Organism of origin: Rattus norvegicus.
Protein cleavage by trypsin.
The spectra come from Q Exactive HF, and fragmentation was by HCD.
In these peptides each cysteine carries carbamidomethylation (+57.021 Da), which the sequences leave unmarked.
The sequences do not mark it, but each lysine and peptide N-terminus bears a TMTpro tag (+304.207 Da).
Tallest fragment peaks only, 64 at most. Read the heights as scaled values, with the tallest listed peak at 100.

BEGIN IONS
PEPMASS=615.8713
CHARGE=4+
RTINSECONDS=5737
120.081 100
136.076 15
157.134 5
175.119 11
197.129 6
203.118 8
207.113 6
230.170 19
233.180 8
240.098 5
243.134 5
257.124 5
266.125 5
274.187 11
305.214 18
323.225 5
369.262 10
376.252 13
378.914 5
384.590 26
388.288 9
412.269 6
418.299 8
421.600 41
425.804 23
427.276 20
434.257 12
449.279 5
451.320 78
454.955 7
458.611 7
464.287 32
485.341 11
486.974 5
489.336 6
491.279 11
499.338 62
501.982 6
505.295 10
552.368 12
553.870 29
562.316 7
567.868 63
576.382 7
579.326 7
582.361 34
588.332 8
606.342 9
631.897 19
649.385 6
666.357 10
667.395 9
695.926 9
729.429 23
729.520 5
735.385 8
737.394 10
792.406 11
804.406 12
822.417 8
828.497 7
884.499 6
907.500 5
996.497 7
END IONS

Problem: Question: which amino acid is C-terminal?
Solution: Lysine, K.

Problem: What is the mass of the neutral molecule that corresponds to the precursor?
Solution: 2459.456 Da = 4 × (m/z − 1.00728).

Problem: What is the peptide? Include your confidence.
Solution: KIFHQQLEVFMK - near certain

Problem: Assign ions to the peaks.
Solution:
  120.081 Imm-F
  243.134 int LE
  257.124 int QQ
  266.125 int HQ
  305.214 tag ion
  369.262 b1++
  378.914 b4+++
  421.600 b5+++
  425.804 b2++
  451.320 y1
  464.287 b6+++
  499.338 b3++
  501.982 b7+++
  567.868 b4++
  582.361 y2
  631.897 b5++
  695.926 b6++
  729.429 y3
  828.497 y4

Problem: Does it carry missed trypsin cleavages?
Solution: The missed-cleavage count is 1, with no cut after K1.

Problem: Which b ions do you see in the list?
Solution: b1, b2, b3, b4, b5, b6 and b7.

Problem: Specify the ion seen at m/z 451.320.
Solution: That's y1 at m/z 451.320, in other words the last residue (K), charge 1+.

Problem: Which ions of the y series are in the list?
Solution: y1, y2, y3 and y4.